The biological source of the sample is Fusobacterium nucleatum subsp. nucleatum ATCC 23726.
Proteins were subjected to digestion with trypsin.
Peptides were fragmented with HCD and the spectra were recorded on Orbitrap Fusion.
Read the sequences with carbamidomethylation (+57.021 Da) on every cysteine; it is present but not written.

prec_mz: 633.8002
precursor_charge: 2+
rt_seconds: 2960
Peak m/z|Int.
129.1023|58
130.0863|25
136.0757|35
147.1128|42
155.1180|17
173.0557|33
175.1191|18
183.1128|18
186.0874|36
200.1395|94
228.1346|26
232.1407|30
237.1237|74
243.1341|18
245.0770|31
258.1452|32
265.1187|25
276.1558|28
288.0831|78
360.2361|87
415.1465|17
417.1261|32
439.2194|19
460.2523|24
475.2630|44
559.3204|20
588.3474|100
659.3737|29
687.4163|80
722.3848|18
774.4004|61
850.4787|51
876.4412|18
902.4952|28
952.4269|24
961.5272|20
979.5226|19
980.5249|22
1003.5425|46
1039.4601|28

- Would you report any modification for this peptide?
  No modification to report.

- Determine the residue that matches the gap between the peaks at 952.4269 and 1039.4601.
  A gap of 87.0332 fits serine (S), residue mass 87.0320.

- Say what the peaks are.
  147.1128 is y1 | 276.1558 is y2 | 439.2194 is y3 | 952.4269 is y8 | 1039.4601 is y9 | 228.1346 is b2 | 129.1023 is y1-H2O | 130.0863 is y1-NH3 | 258.1452 is y2-H2O | 200.1395 is a2 | 415.1465 is int PDSD | 136.0757 is imm(Y)

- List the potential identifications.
  NISPDSDVYEK (prob. 0.90)
Likely also present: TYTKDEILER, 2+, precursor 634.33. Ions: 175.1191 is y1 | 265.1187 is b2 | 659.3737 is y5 | 774.4004 is y6 | 902.4952 is y7 | 1003.5425 is y8